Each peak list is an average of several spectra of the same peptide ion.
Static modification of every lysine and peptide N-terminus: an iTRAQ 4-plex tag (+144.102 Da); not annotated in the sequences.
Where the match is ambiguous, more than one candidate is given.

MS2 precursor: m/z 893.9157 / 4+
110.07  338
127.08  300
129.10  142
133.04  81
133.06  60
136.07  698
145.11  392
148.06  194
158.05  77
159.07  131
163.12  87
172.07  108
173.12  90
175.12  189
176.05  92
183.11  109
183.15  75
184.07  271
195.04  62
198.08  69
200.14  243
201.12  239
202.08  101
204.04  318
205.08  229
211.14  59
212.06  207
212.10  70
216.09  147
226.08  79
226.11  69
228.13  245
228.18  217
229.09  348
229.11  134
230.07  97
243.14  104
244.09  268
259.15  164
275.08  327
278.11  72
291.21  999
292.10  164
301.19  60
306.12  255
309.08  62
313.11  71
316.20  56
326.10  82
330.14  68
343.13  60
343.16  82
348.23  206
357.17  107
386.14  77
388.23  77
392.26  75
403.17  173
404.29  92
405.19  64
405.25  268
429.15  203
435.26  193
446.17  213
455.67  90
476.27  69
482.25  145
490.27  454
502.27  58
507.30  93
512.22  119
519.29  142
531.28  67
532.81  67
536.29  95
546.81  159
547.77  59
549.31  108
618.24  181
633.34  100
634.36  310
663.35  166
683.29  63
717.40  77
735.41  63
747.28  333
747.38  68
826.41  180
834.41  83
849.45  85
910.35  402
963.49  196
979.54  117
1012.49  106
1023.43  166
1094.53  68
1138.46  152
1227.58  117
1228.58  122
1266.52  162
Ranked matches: {"NIYVTNNMINLYNNNNDNNNNNSNNNNK": "highly likely, 90%"}
Chemical formula: C139[13C]6H226N48[15N]2O54S
Explained intensity: 25%
Assigned peaks:
y1	291.21
Y immonium	136.07
whole tag	145.11
b4	634.36
y2	405.25
b7	963.49
b1	259.15
y3	519.29
y4	633.34
a3	507.30
b6	849.45
y6	834.41
b5-H2O	717.40
y2-NH3	388.23
b8	1094.53
TNN internal	330.14
y5	747.38
b5	735.41
NNN internal	343.13
y3-NH3	502.27

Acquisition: Source organism: Plasmodium falciparum. Fragmentation by HCD.